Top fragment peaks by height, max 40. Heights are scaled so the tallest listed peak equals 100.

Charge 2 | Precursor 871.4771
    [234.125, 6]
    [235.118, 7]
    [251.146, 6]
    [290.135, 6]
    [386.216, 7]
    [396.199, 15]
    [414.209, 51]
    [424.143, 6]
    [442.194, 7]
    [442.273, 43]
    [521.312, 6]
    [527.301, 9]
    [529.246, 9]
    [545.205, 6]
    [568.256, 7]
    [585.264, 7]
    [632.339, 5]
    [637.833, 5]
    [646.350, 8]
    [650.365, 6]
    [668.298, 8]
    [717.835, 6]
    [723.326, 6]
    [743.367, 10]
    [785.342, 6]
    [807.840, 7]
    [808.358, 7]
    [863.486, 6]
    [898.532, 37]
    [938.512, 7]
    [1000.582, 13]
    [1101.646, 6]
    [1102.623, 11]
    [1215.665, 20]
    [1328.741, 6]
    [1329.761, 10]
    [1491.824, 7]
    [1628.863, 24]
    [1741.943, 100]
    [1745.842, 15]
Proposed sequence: IHYLDTTTLIEPVAR (near certain, 99%)
Chemical formula: C79H128N20O24 | Precursor mass error: -0.8 ppm | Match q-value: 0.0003 | From protein: Adapter molecule crk (Crk, Q64010) | Organism: Mus musculus | Precursor neutral mass: 1740.940 Da
Marked peaks:
251.146	b2
386.216	a3
396.199	b3-H2O
414.209	b3
442.273	y4
527.301	b4
743.367	b6
898.532	y8
1215.665	y11
1328.741	y12
1491.824	y13
1628.863	y14
1741.943	prec

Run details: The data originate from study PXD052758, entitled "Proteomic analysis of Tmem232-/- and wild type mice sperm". The sample analysed here came from Mus musculus. Sample details: material: sperm from caudal epididymis; time: 8 weeks old; multiplexed genotypes: Tmem232 knockout and wild type. Protein digestion was performed with trypsin. Instrument = timsTOF Pro. These are deconvoluted peaks, so an ion of higher charge, the precursor included, can appear at its 1+ m/z.